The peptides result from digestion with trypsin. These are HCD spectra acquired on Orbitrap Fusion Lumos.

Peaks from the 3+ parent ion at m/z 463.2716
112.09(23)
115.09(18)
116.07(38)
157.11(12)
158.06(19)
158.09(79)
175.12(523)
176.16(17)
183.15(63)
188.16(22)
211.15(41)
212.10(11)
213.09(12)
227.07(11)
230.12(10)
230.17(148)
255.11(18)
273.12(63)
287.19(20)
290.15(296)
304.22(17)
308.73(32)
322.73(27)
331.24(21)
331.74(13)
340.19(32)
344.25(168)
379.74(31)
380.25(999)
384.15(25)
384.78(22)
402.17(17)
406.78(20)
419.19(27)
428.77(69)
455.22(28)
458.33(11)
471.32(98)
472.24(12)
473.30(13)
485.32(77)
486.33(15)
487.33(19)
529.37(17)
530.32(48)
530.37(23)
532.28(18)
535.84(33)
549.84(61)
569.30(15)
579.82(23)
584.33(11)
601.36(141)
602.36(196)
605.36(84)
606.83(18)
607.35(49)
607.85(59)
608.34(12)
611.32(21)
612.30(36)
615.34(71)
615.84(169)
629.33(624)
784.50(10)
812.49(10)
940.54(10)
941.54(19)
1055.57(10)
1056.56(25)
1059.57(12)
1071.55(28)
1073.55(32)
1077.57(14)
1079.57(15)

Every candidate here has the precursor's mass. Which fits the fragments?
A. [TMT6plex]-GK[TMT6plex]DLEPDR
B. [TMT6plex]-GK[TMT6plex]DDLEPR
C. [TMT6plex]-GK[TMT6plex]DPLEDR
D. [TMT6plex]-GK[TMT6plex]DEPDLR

C

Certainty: near certain
Fragment annotation: 112.09 -> imm(R-NH3); 157.11 -> y1-H2O; 158.09 -> y1-NH3; 175.12 -> y1; 183.15 -> internal PL-CO; 211.15 -> internal PL; 213.09 -> internal DP; 230.17 -> whole tag; 273.12 -> y2-NH3; 287.19 -> b1; 290.15 -> y2; 322.73 -> b2²⁺; 340.19 -> internal PLE; 380.25 -> b3²⁺; 402.17 -> y3-NH3; 419.19 -> y3; 428.77 -> b4²⁺; 455.22 -> internal DPLE; 473.30 -> internal K[TMT6plex]D; 485.32 -> b5²⁺; 532.28 -> y4; 549.84 -> b6²⁺; 607.35 -> b7²⁺; 607.85 -> b7²⁺ 13C; 611.32 -> y5-H2O; 612.30 -> y5-NH3; 629.33 -> y5